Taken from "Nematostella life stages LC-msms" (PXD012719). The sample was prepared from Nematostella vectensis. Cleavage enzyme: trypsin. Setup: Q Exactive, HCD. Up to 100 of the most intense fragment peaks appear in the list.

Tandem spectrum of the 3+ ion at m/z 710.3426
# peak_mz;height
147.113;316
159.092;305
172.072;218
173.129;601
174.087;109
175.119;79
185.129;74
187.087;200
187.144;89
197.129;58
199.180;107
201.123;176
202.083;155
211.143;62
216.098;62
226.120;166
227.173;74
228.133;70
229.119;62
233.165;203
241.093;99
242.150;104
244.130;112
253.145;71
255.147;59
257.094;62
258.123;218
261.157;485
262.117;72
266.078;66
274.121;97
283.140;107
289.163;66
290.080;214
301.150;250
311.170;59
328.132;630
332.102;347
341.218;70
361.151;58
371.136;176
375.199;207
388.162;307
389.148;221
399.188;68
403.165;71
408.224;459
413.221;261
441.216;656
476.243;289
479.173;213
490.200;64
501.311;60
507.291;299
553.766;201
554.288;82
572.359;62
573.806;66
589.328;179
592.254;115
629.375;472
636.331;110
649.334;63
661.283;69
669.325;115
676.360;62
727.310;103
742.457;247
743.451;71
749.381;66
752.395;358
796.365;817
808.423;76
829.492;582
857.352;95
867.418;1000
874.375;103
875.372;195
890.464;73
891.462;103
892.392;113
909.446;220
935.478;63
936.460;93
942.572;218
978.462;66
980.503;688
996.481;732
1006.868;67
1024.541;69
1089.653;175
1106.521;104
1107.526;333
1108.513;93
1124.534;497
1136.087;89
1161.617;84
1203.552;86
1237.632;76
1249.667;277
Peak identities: {"y1 +K": 147.11, "y2 +N": 261.16, "y3 +F": 408.22, "y4 +V": 507.29, "y5 +E": 636.33, "y6 +C(cam)": 796.37, "y7 +I": 909.45, "y8 +S": 996.48, "y9 +Q": 1124.53, "y10 +I": 1237.63, "b2 +NS": 202.08, "b3 +V": 301.15, "b8": 892.39, "y2-NH3": 244.13, "y8-H2O": 978.46, "y9-H2O": 1106.52, "y9-NH3": 1107.53, "y9-H2O++": 553.77, "b3-H2O": 283.14, "b7-H2O": 727.31, "b8-H2O": 874.38, "b8-NH3": 875.37, "b11-NH3": 1203.55, "a2": 174.09, "int. SIC(cam)": 361.15, "int. C(cam)EV-H2O": 371.14, "int. C(cam)EV": 389.15, "int. IC(cam)E": 403.17, "int. SIC(cam)E": 490.20, "imm. W": 159.09}
Sequence: NSVNGSWFIQSIC(cam)EVFNK (0.99)
Elemental formula: C95H141N25O29S | Intensity explained: 36% | Cleavages seen: 12 of 17 | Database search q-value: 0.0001 | Protein: Caspase-3 (NEMVEDRAFT_v1g234845, A7S364) | Organism: Nematostella vectensis